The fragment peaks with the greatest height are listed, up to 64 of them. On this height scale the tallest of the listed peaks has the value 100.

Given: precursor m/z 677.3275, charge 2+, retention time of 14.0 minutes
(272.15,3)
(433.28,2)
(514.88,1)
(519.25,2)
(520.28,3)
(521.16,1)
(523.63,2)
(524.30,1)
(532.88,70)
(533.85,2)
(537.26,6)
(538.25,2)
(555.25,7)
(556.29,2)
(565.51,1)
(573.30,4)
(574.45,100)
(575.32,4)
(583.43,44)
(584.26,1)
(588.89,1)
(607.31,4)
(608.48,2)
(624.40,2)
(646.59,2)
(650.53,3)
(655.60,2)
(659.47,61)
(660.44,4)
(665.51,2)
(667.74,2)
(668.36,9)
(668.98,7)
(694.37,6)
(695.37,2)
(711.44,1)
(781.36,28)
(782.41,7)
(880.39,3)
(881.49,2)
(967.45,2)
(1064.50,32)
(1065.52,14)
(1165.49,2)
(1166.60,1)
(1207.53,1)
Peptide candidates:
* TSTPSVSSSSSAQK (confidence 99%)
Monoisotopic mass: 1352.6420 Da | Intensity explained: 76% | Bonds covered: 10 of 13 | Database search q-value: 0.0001 | Protein's organism: Magallana gigas | Neutral mass: 1352.640 Da
Identified fragments: 433.28 is y4, 520.28 is y5, 607.31 is y6, 694.37 is y7, 781.36 is y8, 880.39 is y9, 967.45 is y10, 1064.50 is y11, 532.88 is y11(2+), 583.43 is y12(2+), 573.30 is b6, 1207.53 is b13, 574.45 is y12-H2O(2+), 272.15 is b3-H2O, 555.25 is b6-H2O, 668.36 is precursor-H2O(2+), 521.16 is y5 iso1, 556.29 is b6-H2O iso1, 608.48 is y6 iso1, 695.37 is y7 iso1, 782.41 is y8 iso1, 881.49 is y9 iso1, 1065.52 is y11 iso1

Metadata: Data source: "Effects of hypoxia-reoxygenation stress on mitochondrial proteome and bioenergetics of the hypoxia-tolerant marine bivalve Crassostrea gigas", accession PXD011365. The sample comes from Magallana gigas. Experimental condition: material: gill mitochondria; extract: phosphoprotein-enriched mitochondrial proteins. The proteins underwent trypsin digestion. Fragment ions were generated by CID. Fragment tolerance: 0.5 m/z.